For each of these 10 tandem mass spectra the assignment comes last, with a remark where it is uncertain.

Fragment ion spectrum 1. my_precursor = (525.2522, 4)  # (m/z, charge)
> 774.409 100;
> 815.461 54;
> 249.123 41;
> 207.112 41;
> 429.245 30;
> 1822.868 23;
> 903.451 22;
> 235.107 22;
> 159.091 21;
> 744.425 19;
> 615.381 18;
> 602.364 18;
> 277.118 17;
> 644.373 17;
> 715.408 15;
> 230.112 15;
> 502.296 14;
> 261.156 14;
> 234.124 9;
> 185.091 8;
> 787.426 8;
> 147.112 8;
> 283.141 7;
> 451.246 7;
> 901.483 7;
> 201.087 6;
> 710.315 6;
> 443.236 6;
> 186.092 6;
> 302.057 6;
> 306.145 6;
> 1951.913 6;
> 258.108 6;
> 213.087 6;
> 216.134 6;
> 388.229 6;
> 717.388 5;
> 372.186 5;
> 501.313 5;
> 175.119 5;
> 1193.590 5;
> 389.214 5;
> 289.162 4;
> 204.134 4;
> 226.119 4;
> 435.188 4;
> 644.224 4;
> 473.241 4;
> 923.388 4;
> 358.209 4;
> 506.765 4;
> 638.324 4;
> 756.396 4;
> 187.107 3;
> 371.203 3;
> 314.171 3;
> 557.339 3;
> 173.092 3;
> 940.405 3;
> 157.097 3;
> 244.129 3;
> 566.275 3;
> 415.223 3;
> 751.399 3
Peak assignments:
147.112  y1 +K
261.156  y2 +N
429.245  y4 +PA
557.339  y5 +K
644.373  y6 +S
715.408  y7 +A
358.209  y7++
901.483  y8 +W
451.246  y8++
1193.590  y10 +YE
258.108  b2 +[Carbamidomethyl]-AE
244.129  y2-NH3
314.171  y6-NH3++
506.765  y9-H2O++
1822.868  y15-H2O
230.112  a2
283.141  internal-PAN
159.091  immonium W
Best match: [Carbamidomethyl]-AEQEDKFYEWASKPANK (prob. 25%); alternatively AEQE[Carbamidomethyl]DKFYEWASKPANK (prob. 20%); alternatively AE[Carbamidomethyl]QEDKFYEWASKPANK (prob. 15%); alternatively AEQED[Carbamidomethyl]KFYEWASKPANK (prob. 10%)
The peaks do not settle the modification site.

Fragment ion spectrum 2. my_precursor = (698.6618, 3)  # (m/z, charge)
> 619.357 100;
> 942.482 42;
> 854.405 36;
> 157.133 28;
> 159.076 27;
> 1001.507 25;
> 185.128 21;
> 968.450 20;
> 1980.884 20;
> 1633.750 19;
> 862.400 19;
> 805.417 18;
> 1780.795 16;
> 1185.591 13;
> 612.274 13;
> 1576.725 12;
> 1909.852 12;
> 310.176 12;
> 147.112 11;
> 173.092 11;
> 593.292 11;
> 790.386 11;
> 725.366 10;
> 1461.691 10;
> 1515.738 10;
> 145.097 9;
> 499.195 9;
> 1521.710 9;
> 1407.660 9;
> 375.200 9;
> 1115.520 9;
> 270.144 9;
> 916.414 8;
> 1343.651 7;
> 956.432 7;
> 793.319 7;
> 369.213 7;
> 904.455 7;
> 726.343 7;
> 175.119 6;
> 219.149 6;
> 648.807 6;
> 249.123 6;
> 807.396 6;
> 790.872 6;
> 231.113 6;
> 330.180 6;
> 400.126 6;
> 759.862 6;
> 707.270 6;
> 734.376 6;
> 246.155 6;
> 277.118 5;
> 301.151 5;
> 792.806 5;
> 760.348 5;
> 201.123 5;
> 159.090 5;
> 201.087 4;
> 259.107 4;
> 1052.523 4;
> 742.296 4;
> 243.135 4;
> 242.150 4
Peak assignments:
175.119  y1 +R
246.155  y2 +A
619.357  y5 +PYI
310.176  y5++
734.376  y6 +D
805.417  y7 +A
942.482  y8 +H
1185.591  y10 +GW
593.292  y10++
1461.691  y12 +FE
1576.725  y13 +D
862.400  y14++ +F
1909.852  y15 +E[Carbamidomethyl]
1980.884  y16 +A
185.128  b2 +LA
648.807  y11-H2O++
157.133  a2
249.123  internal-FE-CO
259.107  internal-FE-H2O
277.118  internal-FE
159.090  immonium W
Best match: LAE[Carbamidomethyl]FDFEGWHADPYIAR (prob. 60%); alternatively [Carbamidomethyl]-LAEFDFEGWHADPYIAR (prob. 10%); alternatively LAEFDFE[Carbamidomethyl]GWHADPYIAR (prob. 5%)
The peaks do not settle the modification site.

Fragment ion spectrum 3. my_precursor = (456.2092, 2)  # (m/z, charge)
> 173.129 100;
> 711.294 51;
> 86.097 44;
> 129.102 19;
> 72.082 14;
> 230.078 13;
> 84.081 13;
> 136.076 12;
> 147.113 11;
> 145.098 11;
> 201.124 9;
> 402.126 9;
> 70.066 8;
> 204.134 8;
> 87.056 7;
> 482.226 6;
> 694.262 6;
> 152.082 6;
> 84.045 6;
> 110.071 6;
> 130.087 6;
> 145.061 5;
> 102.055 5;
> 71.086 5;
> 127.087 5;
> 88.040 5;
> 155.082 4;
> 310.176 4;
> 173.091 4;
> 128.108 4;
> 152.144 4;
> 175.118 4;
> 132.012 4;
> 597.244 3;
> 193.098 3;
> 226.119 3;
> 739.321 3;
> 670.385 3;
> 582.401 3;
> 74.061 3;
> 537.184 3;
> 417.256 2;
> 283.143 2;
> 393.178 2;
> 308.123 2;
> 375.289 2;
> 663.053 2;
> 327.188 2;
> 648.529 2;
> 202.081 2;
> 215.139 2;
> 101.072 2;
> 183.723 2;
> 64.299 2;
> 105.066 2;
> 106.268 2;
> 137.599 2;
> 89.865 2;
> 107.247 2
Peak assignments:
147.113  y1 +K
310.176  y2 +Y
482.226  y3 +D[Carbamidomethyl]
711.294  y5 +ND
201.124  b2 +SI
129.102  y1-H2O
130.087  y1-NH3
694.262  y5-NH3
173.129  a2
202.081  internal-ND-CO
230.078  internal-ND
402.126  internal-NDD[Carbamidomethyl]
84.081  immonium K-NH3
86.097  immonium L/I
87.056  immonium N
88.040  immonium D
136.076  immonium Y
Best match: SINDD[Carbamidomethyl]YK (prob. 70%)

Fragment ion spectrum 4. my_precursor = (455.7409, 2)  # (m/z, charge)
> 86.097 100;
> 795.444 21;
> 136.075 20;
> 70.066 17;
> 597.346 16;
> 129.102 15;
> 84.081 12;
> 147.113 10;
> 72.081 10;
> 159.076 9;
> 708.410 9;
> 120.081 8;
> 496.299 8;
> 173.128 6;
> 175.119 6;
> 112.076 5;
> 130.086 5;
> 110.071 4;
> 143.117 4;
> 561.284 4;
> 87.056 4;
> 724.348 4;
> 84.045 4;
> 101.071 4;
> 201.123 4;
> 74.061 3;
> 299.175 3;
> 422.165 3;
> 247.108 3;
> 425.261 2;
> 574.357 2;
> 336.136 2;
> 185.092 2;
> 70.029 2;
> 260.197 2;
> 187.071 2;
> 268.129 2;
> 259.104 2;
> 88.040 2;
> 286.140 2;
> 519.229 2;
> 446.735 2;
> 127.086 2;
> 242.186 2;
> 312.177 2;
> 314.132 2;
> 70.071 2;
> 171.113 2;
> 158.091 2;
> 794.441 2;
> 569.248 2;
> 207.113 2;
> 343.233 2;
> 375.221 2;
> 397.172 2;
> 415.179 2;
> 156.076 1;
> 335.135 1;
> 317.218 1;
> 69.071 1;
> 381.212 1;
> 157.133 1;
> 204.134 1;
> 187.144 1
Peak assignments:
175.119  y1 +R
312.177  y2 +H
425.261  y3 +L
496.299  y4 +A
597.346  y5 +T
299.175  y5++
314.132  b3 +[Formyl]-DGL
415.179  b4 +T
158.091  y1-NH3
375.221  y7-H2O++
397.172  b4-H2O
286.140  a3
446.735  p-H2O++
143.117  internal-GL-CO
171.113  internal-GL
74.061  immonium T
86.097  immonium L/I
88.040  immonium D
110.071  immonium H
Best match: [Formyl]-DGLTALHR (prob. 45%)

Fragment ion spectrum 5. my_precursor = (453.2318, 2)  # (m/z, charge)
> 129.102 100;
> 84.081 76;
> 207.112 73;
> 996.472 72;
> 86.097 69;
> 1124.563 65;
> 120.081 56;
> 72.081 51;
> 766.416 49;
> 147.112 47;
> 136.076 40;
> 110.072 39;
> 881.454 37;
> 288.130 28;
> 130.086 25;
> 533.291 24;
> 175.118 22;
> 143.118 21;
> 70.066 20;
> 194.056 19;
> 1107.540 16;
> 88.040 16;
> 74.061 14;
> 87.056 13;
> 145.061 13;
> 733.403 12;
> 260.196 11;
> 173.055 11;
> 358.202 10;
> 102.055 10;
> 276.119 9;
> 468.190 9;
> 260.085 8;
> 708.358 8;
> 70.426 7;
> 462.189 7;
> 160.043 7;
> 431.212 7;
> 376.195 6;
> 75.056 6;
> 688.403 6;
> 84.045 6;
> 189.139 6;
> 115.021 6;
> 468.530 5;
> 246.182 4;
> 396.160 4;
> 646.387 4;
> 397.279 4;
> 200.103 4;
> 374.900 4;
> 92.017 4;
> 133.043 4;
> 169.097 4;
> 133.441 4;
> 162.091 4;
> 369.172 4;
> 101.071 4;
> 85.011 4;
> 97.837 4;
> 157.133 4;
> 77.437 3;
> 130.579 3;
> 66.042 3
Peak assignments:
147.112  y1 +K
260.196  y2 +I
533.291  y4 +TD[Carbamidomethyl]
733.403  y6 +SL
173.055  b2 +DG
260.085  b3 +S
129.102  y1-H2O
130.086  y1-NH3
358.202  y6-H2O++
88.040  a1
145.061  a2
74.061  immonium T
84.081  immonium K-NH3
86.097  immonium L/I
Best match: DGSLTD[Carbamidomethyl]IK (prob. 65%)

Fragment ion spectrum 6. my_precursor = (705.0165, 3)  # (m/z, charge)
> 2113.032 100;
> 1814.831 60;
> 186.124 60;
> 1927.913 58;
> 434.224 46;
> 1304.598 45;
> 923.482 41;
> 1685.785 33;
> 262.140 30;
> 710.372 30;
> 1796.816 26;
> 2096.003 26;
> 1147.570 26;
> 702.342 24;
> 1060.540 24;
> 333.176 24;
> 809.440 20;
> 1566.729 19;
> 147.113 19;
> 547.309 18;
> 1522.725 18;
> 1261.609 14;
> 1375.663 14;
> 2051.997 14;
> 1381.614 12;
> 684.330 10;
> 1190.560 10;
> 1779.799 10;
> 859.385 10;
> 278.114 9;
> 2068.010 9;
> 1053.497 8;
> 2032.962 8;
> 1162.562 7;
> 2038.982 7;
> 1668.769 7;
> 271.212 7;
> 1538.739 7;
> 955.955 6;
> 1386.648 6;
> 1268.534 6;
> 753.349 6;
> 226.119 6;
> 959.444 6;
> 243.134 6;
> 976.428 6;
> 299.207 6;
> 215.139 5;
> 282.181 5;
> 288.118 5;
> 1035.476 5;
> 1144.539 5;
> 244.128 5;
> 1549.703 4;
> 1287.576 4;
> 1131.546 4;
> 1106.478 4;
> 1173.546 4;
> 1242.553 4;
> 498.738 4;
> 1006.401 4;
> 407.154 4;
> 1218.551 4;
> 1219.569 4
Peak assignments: none
Best match: not identified

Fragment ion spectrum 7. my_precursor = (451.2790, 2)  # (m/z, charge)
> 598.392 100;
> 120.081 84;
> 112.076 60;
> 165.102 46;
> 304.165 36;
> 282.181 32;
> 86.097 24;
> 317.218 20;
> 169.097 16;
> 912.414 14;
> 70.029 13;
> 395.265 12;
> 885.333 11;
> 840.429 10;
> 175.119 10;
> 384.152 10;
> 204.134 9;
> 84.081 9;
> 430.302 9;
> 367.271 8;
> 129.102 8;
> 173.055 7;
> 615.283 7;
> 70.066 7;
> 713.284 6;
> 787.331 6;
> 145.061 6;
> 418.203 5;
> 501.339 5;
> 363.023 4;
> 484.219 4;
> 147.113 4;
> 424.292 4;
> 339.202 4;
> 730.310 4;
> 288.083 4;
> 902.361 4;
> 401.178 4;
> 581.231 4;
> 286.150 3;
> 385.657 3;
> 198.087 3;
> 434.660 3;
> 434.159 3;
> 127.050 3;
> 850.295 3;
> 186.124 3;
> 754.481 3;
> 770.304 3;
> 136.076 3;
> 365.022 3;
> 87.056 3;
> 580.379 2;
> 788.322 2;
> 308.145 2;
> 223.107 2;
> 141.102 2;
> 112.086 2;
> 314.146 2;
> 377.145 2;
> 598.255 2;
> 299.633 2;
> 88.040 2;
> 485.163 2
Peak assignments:
147.113  y1 +K
204.134  y2 +G
317.218  y3 +L
430.302  y4 +I
501.339  y5 +A
598.392  y6 +P
754.481  y7 +K[Formyl]
304.165  b2 +FK[Formyl]
129.102  y1-H2O
186.124  y2-H2O
141.102  internal-PA-CO
169.097  internal-PA
282.181  internal-PAI
395.265  internal-PAIL
70.066  immonium P
84.081  immonium K-NH3
86.097  immonium L/I
120.081  immonium F
Best match: FK[Formyl]PAILGK (prob. 90%)
Matched intensity: 55%; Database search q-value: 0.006

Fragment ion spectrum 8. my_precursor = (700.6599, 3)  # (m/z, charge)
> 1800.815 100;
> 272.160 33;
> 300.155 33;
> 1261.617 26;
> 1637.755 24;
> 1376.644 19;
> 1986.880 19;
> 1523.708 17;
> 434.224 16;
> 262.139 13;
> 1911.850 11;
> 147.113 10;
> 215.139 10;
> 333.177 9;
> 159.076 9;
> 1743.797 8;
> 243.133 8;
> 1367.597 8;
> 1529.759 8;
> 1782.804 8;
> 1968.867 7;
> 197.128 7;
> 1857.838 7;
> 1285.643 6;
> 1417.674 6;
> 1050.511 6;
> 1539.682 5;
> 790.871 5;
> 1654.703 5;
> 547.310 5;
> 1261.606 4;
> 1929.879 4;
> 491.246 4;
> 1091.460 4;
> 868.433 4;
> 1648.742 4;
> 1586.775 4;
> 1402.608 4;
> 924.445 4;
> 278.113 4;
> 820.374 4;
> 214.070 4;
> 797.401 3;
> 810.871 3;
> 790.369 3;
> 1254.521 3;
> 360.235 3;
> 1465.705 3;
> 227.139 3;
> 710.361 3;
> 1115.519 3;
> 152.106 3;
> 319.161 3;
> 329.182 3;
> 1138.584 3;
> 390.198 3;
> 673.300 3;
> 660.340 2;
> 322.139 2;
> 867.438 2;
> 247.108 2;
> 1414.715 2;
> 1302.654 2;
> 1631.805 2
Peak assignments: none
Best match: no confident match

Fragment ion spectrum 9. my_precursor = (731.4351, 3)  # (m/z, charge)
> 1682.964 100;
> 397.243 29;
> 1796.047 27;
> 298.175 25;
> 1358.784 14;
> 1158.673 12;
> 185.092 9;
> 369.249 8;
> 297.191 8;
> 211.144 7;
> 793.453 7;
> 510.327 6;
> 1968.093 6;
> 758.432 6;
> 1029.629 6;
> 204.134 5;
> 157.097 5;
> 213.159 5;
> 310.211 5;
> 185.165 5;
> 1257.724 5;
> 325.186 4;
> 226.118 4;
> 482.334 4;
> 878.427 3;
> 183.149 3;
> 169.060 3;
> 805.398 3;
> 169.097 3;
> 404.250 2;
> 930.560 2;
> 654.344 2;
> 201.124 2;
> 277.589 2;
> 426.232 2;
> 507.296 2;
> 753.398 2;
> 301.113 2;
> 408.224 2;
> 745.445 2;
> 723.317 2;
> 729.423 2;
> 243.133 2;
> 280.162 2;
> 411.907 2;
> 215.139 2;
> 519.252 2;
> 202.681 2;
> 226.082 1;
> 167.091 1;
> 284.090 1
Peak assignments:
204.134  y1 +K[Carbamidomethyl]
404.250  y3 +TV
930.560  y8
1029.629  y9 +V
1158.673  y10 +E
1358.784  y12 +TV
729.423  y13++ +V
793.453  y15++ +AG
1682.964  y16 +P
1796.047  y17 +I
185.092  b2 +SP
298.175  b3 +I
397.243  b4 +V
510.327  b5 +I
280.162  b3-H2O
157.097  a2
369.249  a4
482.334  a5
169.097  internal-PA
183.149  internal-PI-CO
185.165  internal-IV-CO
201.124  internal-VT
211.144  internal-PI
213.159  internal-IV
215.139  internal-IT
226.118  internal-PAG
310.211  internal-PIV
325.186  internal-PAGV
426.232  internal-PAGVT
Best match: SPIVIPAGVTVEVKDGIITVK[Carbamidomethyl] (prob. 50%); alternatively SPIVIPAGVTVEVK[Carbamidomethyl]DGIITVK (prob. 20%)
The peaks do not settle the modification site.

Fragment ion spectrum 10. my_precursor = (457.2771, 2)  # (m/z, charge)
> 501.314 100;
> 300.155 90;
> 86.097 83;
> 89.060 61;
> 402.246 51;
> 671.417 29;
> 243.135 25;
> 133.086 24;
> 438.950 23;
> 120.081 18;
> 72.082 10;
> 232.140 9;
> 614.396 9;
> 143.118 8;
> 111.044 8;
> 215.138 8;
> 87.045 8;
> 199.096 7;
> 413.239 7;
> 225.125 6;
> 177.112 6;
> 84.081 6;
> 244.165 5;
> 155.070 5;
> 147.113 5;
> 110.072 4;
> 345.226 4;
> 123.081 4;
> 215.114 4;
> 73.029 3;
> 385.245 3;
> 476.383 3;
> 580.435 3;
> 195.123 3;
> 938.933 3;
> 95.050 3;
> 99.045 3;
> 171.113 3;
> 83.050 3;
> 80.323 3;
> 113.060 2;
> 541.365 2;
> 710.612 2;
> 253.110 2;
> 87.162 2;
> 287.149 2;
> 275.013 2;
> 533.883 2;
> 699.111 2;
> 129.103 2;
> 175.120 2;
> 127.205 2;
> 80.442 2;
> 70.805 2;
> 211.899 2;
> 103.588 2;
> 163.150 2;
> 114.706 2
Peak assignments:
175.120  y1 +R
232.140  y2 +G
345.226  y3 +I
402.246  y4 +G
501.314  y5 +V
614.396  y6 +I
671.417  y7 +G
243.135  b2 +[Formyl]-TL
300.155  b3 +G
413.239  b4 +I
215.114  y2-NH3
225.125  b2-H2O
215.138  a2
385.245  a4
143.118  internal-LG-CO
171.113  internal-LG
72.082  immonium V
86.097  immonium L/I
Best match: [Formyl]-TLGIVGIGR (prob. 90%)
Matched intensity: 65%; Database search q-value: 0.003

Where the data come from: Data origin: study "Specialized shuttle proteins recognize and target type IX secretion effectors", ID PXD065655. The sample originates from Flavobacterium johnsoniae. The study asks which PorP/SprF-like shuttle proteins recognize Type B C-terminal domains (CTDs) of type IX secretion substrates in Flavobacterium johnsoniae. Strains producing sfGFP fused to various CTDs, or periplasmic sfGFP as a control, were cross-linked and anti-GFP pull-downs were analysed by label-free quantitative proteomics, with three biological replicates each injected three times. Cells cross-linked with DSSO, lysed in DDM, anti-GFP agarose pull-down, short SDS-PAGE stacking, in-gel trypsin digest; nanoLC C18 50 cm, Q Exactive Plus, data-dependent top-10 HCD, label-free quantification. enzyme=trypsin. MS used: Q Exactive Plus. Fragment peaks have been charge-reduced to 1+ wherever their charge could be determined.